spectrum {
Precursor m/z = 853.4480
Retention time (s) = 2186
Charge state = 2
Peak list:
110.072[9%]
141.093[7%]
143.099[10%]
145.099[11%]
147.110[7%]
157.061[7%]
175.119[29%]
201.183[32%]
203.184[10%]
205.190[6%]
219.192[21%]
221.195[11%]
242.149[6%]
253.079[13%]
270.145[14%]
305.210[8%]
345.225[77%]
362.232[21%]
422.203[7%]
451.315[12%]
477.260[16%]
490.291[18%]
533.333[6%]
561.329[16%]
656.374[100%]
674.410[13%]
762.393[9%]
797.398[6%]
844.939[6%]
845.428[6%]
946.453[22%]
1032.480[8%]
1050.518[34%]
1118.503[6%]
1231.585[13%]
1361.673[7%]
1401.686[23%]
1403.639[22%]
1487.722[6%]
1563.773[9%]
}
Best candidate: (itraq8)-GQALTC(cam)DPVDGLR [0.99]
Elemental formula: C64[13C]7H120N21[15N]O24S
Theoretical neutral mass: 1704.8772 Da
Precursor mass error: +2.5 ppm
Matched intensity: 50%
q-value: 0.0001
From protein: Putative hemocytin (C7M84_019118, A0A3R7P7D5)
Position in protein: 1330-1342
Observed mass: 1704.881 Da
Peptide ends: one end was not made by the enzyme
Order not fixed by the main ion series: T5-D7, P8-D10, G11-L12
Ion assignments: y(1) at 175.119, y(3) at 345.225, b(1) at 362.232, b(2) at 490.291, a(3) at 533.333, b(3) at 561.329, y(6) at 656.374, b(4) at 674.410, prec-NH3(2+) at 844.939, y(9) at 1032.480, b(7) at 1050.518, b(10) at 1361.673

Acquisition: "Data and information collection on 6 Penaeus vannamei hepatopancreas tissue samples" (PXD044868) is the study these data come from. The biological material was derived from Penaeus vannamei. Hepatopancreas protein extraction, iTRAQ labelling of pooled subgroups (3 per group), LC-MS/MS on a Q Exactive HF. Experimental condition: material: hepatopancreas; treatment: white spot syndrome virus infection; time: 12 h post infection. enzyme=trypsin. Acquisition instrument: Q Exactive HF.